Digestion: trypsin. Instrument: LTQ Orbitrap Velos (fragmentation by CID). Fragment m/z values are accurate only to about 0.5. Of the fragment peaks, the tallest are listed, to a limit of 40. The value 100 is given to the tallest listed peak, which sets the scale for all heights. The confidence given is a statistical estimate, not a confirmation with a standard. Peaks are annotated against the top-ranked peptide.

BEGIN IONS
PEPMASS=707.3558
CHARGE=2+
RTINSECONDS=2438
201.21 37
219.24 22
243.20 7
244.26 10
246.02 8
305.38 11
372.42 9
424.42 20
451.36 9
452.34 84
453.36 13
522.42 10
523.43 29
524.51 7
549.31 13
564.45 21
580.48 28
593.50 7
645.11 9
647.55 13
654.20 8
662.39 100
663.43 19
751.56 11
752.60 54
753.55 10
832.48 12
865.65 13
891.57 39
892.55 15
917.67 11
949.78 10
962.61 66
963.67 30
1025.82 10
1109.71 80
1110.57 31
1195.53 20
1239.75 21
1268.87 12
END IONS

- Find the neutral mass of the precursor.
  A neutral mass of 1412.697 Da follows from (m/z − 1.00728) × 2.

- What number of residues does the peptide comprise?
  The peptide is 10 residues long.

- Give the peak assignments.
  y5 662.39
b1 452.34
y9 962.61
b5 752.60
y8 891.57
y9 isotope 963.67
b2 523.43
b3 580.48
b9 1239.75
a1 424.42
y5 isotope 663.43
y8 isotope 892.55
b1 isotope 453.36
y4 549.31
b6 865.65
b5 isotope 753.55
y3-NH3 372.42
b2 isotope 524.51

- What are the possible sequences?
  (+304.21)-FAGGDIC(+57.02)VDR
ID confidence: 0.99

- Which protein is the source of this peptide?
  Gamma-tubulin complex component (Tubgcp5, A6KD27, Rattus norvegicus), residues 664 to 673.

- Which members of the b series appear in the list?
  b1, b2, b3, b5, b6 and b9.

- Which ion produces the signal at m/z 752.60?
  Peak m/z 752.60 -> b5: the first 5 residues (FAGGD), charge 1+.

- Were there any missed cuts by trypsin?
  Zero.